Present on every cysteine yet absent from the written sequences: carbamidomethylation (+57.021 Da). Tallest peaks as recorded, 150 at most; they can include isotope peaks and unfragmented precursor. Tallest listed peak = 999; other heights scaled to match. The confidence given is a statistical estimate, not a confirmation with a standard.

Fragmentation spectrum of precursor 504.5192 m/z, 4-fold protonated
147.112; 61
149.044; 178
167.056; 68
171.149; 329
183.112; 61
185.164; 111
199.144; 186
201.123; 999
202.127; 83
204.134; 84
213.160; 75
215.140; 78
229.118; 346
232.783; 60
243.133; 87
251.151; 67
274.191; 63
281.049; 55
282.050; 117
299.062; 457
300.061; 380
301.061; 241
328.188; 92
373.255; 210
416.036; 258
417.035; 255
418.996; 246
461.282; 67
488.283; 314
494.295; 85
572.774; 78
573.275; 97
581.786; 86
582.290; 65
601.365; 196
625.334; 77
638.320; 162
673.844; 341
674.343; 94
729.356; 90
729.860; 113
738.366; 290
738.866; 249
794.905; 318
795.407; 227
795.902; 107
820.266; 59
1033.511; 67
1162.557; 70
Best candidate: DLVVLEALEDIDKDKDGK, probability 99%
Error: +0.3 ppm
Cleavages seen: 10 of 17
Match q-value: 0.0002
Protein match: Reticulocalbin-3 (NEZAVI_LOCUS4444, A0A9P0E7S7)
Residues: 194-211
Taxon: Nezara viridula
Precursor neutral mass: 2014.048 Da
Order not fixed by the main ion series: D1-L2, D10-D16
Labelled peaks: y(1) (147.11); internal VV-CO (171.15); internal LV-CO (185.16); internal VV (199.14); a(2) (201.12); a(2) isotope (202.13); y(2) (204.13); internal LV (213.16); internal LE-CO (215.14); b(2) (229.12); internal LE (243.13); b(3) (328.19); y(10)-H2O++ (572.77); y(10)-NH3++ (573.28); y(10)++ (581.79); y(10)++ isotope (582.29); y(11)++ (638.32); y(12)++ (673.84); y(12)++ isotope (674.34); y(13)-H2O++ (729.36); y(13)-NH3++ (729.86); y(13)++ (738.37); y(13)++ isotope (738.87); y(14)++ (794.91); y(14)++ isotope (795.41); y(14)++ 2nd isotope (795.90); y(9) (1033.51); y(10) (1162.56)

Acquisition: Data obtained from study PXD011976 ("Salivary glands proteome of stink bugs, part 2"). The sample was taken from Nezara viridula. Sample conditions: material: salivary glands; sex and stage: mature female; extract: soluble protein extract, trypsin digest. The protease used was trypsin. The instrument used was Q Exactive Plus.